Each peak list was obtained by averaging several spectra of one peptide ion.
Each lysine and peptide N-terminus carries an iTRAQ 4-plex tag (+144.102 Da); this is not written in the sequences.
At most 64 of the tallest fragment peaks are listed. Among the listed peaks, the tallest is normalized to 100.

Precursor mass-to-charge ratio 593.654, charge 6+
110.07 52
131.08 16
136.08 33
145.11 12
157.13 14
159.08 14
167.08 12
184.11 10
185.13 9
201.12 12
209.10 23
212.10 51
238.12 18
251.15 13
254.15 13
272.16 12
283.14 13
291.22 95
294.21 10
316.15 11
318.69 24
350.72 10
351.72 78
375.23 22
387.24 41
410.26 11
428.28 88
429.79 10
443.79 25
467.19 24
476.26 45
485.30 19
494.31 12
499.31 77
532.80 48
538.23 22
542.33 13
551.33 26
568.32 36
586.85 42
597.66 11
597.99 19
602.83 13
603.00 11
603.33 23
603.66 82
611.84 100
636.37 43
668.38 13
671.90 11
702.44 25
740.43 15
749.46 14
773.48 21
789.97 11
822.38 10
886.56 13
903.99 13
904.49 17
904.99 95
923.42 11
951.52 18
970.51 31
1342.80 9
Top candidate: KVADALTNAVAHVDDMPNALSALSDLHAHK (very high, 99%)
Mods: only the fixed ones | Elemental formula: C146[13C]9H254N43[15N]3O47S | Cleavages seen: 22 of 29 | Order not fixed by the main ion series: K1-A3, V10-A11, P17-A19, S24-D25
Ions assigned: {"110.07": "immonium H", "131.08": "internal SA-CO", "145.11": "tag ion", "157.13": "internal AL-CO", "159.08": "internal SA", "184.11": "internal PN-CO", "185.13": "internal AL", "201.12": "internal LS", "209.10": "internal AH", "212.10": "internal PN", "251.15": "internal LH", "254.15": "internal ALS-H2O", "272.16": "internal ALS", "283.14": "internal PNA", "291.22": "y1+", "294.21": "b3++", "316.15": "internal LSD", "318.69": "y4++", "351.72": "b4++", "375.23": "y5++", "387.24": "b5++", "410.26": "y2-H2O+", "428.28": "y2+", "443.79": "b6++", "467.19": "internal HVDD", "476.26": "y7++", "485.30": "b7-H2O++", "494.31": "b7++", "499.31": "y3+", "532.80": "y8++", "542.33": "b8-H2O++", "551.33": "b8++", "568.32": "y9++", "586.85": "b9++", "602.83": "y10-H2O++", "603.33": "y10-NH3++", "603.66": "b15+++", "611.84": "y10++", "636.37": "y4+", "668.38": "y11++", "671.90": "b11++", "702.44": "b4+", "740.43": "b12++", "749.46": "y5+", "773.48": "b5+", "789.97": "b13++", "886.56": "b6+", "904.99": "b15++", "951.52": "y7+", "970.51": "b16++", "1342.80": "b11+"}

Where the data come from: Sample source (organism): Plasmodium falciparum. Peptides were fragmented with HCD.